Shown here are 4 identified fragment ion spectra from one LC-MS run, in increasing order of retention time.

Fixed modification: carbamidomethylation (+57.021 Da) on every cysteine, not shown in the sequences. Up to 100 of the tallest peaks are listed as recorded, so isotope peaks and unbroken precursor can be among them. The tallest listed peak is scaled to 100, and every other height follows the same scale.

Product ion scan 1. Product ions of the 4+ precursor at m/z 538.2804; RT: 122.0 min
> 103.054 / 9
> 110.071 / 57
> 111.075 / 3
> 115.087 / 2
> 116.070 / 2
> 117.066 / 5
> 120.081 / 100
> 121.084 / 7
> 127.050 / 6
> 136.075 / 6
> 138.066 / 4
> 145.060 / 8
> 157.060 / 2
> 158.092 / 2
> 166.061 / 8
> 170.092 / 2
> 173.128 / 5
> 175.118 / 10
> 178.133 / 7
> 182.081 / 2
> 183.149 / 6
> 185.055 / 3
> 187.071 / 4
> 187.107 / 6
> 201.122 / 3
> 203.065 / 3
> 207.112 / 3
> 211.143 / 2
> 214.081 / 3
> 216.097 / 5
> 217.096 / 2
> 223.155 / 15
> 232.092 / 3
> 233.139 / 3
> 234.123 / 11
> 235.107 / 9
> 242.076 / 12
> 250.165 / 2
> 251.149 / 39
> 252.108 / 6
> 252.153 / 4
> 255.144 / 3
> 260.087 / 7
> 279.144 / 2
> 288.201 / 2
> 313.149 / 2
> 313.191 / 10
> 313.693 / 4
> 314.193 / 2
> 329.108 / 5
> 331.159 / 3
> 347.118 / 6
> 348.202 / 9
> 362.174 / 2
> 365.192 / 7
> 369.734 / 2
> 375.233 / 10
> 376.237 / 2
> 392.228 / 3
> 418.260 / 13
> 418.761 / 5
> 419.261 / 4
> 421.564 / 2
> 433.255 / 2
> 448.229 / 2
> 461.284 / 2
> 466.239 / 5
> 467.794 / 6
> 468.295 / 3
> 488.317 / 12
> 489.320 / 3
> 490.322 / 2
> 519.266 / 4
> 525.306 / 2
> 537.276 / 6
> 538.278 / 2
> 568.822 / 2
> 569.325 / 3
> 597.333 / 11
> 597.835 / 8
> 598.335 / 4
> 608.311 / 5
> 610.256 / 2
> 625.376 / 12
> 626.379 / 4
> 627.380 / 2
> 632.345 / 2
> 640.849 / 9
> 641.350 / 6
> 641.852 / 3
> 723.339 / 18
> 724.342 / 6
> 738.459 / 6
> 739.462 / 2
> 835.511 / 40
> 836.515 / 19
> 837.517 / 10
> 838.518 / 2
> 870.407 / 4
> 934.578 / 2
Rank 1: LHNTAADFSGSDVPLHISIR [99%]
Mods: none | Mass error: +0.4 ppm | Residues whose order the peaks leave open: L1-H2
What each peak is: 175.118 [y1 +R]; 288.201 [y2 +I]; 375.233 [y3 +S]; 488.317 [y4 +I]; 625.376 [y5 +H]; 313.191 [y5++]; 738.459 [y6 +L]; 369.734 [y6++]; 835.511 [y7 +P]; 418.260 [y7++]; 934.578 [y8 +V]; 467.794 [y8++]; 525.306 [y9++ +D]; 568.822 [y10++ +S]; 597.333 [y11++ +G]; 640.849 [y12++ +S]; 251.149 [b2 +LH]; 365.192 [b3 +N]; 466.239 [b4 +T]; 608.311 [b6 +AA]; 723.339 [b7 +D]; 362.174 [b7++]; 870.407 [b8 +F]; 158.092 [y1-NH3]; 233.139 [b2-H2O]; 448.229 [b4-H2O]; 519.266 [b5-H2O]; 223.155 [a2]; 538.278 [p++++]; 117.066 [internal SG-CO]; 127.050 [internal SG-H2O]; 145.060 [internal SG]; 173.128 [internal IS-CO]; 183.149 [internal PL-CO]; 185.055 [internal SD-H2O]; 187.071 [internal AD]; 201.122 [internal IS]; 203.065 [internal SD]; 207.112 [internal FS-CO]; 211.143 [internal PL]; 214.081 [internal SGS-H2O]; 216.097 [internal NT]; 217.096 [internal FS-H2O]; 232.092 [internal SGS]; 235.107 [internal FS]; 242.076 [internal GSD-H2O]; 252.108 [internal HN]; 260.087 [internal GSD]; 347.118 [internal SGSD]; 348.202 [internal PLH]; 461.284 [internal PLHI]; 110.071 [immonium H]; 120.081 [immonium F]; 111.075 [immonium H 13C]; 121.084 [immonium F 13C]; 252.153 [b2 13C]; 313.693 [y5++ 13C]; 314.193 [y5++ 13C2]; 376.237 [y3 13C]; 418.761 [y7++ 13C]; 419.261 [y7++ 13C2]; 468.295 [y8++ 13C]; 489.320 [y4 13C]; 490.322 [y4 13C2]; 569.325 [y10++ 13C]; 597.835 [y11++ 13C]; 598.335 [y11++ 13C2]; 626.379 [y5 13C]; 627.380 [y5 13C2]; 641.350 [y12++ 13C]; 641.852 [y12++ 13C2]; 724.342 [b7 13C]; 739.462 [y6 13C]; 836.515 [y7 13C]; 837.517 [y7 13C2]; 838.518 [y7 13C3]

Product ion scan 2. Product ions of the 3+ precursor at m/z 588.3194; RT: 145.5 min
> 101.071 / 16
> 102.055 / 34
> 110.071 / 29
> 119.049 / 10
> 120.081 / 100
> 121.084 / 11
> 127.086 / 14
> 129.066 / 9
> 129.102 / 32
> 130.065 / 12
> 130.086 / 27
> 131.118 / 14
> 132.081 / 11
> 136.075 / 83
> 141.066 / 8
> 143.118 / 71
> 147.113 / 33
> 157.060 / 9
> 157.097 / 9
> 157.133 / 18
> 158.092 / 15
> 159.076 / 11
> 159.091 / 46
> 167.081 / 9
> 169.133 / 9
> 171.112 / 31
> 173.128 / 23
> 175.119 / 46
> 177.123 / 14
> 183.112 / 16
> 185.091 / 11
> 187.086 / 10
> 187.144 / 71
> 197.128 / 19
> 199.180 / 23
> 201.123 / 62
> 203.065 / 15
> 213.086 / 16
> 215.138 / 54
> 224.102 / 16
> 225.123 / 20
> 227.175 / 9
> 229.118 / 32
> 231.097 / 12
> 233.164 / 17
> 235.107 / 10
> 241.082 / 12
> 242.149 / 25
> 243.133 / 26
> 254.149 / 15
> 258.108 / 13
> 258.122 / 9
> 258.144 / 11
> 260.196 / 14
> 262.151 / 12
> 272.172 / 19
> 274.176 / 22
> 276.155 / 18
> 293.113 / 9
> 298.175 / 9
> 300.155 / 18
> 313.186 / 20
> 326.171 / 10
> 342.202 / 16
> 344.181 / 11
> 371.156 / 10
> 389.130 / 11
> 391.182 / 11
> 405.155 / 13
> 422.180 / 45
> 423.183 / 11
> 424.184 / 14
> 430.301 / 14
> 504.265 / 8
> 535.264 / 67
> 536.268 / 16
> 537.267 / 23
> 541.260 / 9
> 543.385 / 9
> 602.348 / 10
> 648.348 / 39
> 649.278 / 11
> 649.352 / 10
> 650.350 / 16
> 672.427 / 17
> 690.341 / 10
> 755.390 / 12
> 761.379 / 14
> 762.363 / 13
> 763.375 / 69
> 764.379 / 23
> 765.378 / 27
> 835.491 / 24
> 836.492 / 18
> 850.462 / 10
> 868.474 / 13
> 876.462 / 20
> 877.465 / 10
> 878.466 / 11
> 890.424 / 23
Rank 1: GLGTTEITLIDILCSR with an M+1 precursor [99%]
Mods: only the fixed ones | Residues whose order the peaks leave open: G1-L2, G3-L9
What each peak is: 175.119 [y1 +R]; 262.151 [y2 +S]; 422.180 [y3 +C]; 535.264 [y4 +L]; 648.348 [y5 +I]; 763.375 [y6 +D]; 876.462 [y7 +I]; 171.112 [b2 +GL]; 158.092 [y1-NH3]; 405.155 [y3-NH3]; 541.260 [b6-H2O]; 755.390 [b8-H2O]; 868.474 [b9-H2O]; 143.118 [a2]; 326.171 [internal TEI-H2O]; 342.202 [internal LID]; 344.181 [internal TEI]; 102.055 [immonium E]; 423.183 [y3 13C]; 536.268 [y4 13C]; 649.352 [y5 13C]; 764.379 [y6 13C]; 877.465 [y7 13C]; 878.466 [y7 13C2]

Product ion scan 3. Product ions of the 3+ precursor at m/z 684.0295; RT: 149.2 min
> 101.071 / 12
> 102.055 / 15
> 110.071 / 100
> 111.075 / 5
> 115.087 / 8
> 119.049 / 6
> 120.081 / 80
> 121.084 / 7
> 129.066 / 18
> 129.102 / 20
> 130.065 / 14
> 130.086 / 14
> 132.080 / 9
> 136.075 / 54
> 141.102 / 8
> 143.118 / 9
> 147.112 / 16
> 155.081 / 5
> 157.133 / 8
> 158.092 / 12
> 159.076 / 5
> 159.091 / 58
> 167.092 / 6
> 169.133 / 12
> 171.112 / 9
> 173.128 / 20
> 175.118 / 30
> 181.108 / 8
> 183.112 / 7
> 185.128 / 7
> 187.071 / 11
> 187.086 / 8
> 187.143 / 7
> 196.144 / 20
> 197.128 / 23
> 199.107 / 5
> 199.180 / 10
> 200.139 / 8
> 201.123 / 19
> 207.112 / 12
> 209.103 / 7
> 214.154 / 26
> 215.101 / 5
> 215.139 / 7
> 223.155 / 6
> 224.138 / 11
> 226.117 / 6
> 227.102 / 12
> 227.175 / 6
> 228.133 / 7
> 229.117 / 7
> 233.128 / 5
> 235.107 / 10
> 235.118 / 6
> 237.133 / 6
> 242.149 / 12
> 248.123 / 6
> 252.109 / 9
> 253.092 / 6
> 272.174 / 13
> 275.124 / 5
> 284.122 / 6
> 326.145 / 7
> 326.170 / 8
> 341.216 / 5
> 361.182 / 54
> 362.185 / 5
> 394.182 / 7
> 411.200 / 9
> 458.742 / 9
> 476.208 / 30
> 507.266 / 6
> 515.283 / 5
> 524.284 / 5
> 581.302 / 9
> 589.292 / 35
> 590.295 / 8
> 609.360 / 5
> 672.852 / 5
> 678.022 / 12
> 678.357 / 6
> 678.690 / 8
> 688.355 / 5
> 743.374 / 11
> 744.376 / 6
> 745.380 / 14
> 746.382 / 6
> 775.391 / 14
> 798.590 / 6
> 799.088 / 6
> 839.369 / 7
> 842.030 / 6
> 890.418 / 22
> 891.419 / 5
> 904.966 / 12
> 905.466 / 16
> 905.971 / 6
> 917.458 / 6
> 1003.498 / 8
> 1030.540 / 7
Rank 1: QIWIAAHNLIDSVIN[Deamidated]GER [99%]
Mods: deamidation on N15 | Mass error: +1.1 ppm | Residues whose order the peaks leave open: Q1-I2, W3-L9, G16-E17
What each peak is: 175.118 [y1 +R]; 361.182 [y3 +GE]; 476.208 [y4 +N[Deamidated]]; 589.292 [y5 +I]; 688.355 [y6 +V]; 775.391 [y7 +S]; 890.418 [y8 +D]; 1003.498 [y9 +I]; 904.966 [y16++]; 242.149 [b2 +QI]; 524.284 [b9++]; 158.092 [y1-NH3]; 224.138 [b2-H2O]; 411.200 [b3-NH3]; 917.458 [b8-NH3]; 458.742 [b8-H2O++]; 1030.540 [b9-NH3]; 515.283 [b9-H2O++]; 672.852 [b12-H2O++]; 101.071 [a1]; 214.154 [a2]; 678.022 [p-H2O+++]; 341.216 [internal NLI]; 394.182 [internal AAHN]; 102.055 [immonium E]; 110.071 [immonium H]; 159.091 [immonium W]; 111.075 [immonium H 13C]; 362.185 [y3 13C]; 590.295 [y5 13C]; 678.357 [p-H2O+++ 13C]; 678.690 [p-H2O+++ 13C2]; 891.419 [y8 13C]; 905.466 [y16++ 13C]; 905.971 [y16++ 13C2]

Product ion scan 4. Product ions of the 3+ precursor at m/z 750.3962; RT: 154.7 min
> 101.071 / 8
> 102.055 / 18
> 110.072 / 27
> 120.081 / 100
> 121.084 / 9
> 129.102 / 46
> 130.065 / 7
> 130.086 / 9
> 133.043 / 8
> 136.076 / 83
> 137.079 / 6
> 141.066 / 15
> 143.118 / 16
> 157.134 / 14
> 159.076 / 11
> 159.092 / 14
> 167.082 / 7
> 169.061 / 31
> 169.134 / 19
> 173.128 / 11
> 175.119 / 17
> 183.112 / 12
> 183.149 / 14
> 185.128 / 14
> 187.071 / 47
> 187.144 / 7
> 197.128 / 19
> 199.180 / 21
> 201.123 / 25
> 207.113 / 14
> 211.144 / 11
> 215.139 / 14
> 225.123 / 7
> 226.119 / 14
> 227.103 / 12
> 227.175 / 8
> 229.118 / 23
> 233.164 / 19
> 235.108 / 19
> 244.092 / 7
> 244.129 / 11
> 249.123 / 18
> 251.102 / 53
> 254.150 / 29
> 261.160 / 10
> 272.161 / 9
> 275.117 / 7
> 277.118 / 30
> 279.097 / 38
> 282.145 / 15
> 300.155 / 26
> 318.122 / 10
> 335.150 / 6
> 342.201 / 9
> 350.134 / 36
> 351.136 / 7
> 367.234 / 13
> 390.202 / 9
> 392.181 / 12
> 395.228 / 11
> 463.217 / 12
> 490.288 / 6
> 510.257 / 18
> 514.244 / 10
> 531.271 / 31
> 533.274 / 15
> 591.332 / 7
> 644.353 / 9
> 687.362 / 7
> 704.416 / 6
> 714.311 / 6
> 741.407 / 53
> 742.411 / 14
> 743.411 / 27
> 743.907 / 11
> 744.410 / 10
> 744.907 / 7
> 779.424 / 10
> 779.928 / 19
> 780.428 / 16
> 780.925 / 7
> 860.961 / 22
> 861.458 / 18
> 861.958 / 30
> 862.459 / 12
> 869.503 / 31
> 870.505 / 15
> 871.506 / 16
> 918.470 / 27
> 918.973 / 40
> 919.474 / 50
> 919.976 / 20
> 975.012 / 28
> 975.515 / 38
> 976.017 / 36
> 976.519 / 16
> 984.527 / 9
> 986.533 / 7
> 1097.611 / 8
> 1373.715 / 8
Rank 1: EGILDYALFELDKPLPVCR with an M+1 precursor [99%]
Mods: only the fixed ones | Residues whose order the peaks leave open: E1-G2, A7-L8, F9-E10, P16-V17
What each peak is: 175.119 [y1 +R]; 335.150 [y2 +C]; 531.271 [y4 +PV]; 644.353 [y5 +L]; 741.407 [y6 +P]; 869.503 [y7 +K]; 984.527 [y8 +D]; 1097.611 [y9 +L]; 1373.715 [y11 +FE]; 687.362 [y11++]; 779.424 [y13++ +AL]; 860.961 [y14++ +Y]; 918.470 [y15++ +D]; 975.012 [y16++ +L]; 187.071 [b2 +EG]; 300.155 [b3 +I]; 318.122 [y2-NH3]; 514.244 [y4-NH3]; 169.061 [b2-H2O]; 282.145 [b3-H2O]; 395.228 [b4-H2O]; 510.257 [b5-H2O]; 102.055 [a1]; 159.076 [a2]; 272.161 [a3]; 342.201 [internal ILD]; 350.134 [internal DYA]; 390.202 [internal LFE]; 392.181 [internal LDY]; 463.217 [internal LDYA]; 120.081 [immonium F]; 133.043 [immonium C(cam)]; 136.076 [immonium Y]; 121.084 [immonium F 13C]; 137.079 [immonium Y 13C]; 351.136 [internal DYA 13C]; 742.411 [y6 13C]; 779.928 [y13++ 13C]; 780.428 [y13++ 13C2]; 780.925 [y13++ 13C3]; 861.458 [y14++ 13C]; 861.958 [y14++ 13C2]; 862.459 [y14++ 13C3]; 870.505 [y7 13C]; 871.506 [y7 13C2]; 918.973 [y15++ 13C]; 919.474 [y15++ 13C2]; 919.976 [y15++ 13C3]; 975.515 [y16++ 13C]; 976.017 [y16++ 13C2]; 976.519 [y16++ 13C3]

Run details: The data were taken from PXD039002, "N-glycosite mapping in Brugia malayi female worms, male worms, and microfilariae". Organism of origin: Brugia malayi. The sample: material: microfilariae; time: microfilariae; treatment: PNGase F deglycosylation in 18O water; extract: total tryptic peptides (no enrichment). Digested with trypsin. Peptides were fragmented with HCD and the spectra were recorded on Q Exactive.